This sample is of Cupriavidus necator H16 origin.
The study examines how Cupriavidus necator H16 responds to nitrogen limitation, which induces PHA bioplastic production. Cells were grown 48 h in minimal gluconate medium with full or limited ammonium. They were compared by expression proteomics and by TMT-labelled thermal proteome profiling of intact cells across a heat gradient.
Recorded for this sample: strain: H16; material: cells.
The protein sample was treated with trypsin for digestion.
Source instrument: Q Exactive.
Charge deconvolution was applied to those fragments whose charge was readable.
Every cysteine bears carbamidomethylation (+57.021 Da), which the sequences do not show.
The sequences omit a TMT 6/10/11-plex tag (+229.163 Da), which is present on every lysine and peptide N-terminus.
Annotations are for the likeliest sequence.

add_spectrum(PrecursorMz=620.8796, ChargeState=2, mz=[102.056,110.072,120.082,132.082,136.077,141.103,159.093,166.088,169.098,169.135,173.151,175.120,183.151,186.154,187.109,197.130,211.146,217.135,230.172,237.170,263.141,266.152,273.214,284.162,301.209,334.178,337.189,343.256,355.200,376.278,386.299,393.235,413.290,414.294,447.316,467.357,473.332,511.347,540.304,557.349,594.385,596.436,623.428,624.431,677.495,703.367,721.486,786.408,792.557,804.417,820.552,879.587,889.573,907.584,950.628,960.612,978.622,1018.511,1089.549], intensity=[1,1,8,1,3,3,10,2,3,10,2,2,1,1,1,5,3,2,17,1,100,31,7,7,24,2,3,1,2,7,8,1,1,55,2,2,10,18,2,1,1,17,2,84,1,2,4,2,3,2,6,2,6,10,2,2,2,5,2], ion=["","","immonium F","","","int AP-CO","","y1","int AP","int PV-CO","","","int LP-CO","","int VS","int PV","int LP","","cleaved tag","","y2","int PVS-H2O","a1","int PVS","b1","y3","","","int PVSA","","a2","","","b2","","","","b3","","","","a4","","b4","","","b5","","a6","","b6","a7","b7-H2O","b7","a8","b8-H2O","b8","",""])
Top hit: ALPLPVSAPF
Match confidence: 99%
Protein match: Malonyl CoA-acyl carrier protein transacylase (fabD, Q0K8M0)
Residues: 189-198
Taxon: Cupriavidus necator
Observed mass: 1239.745 Da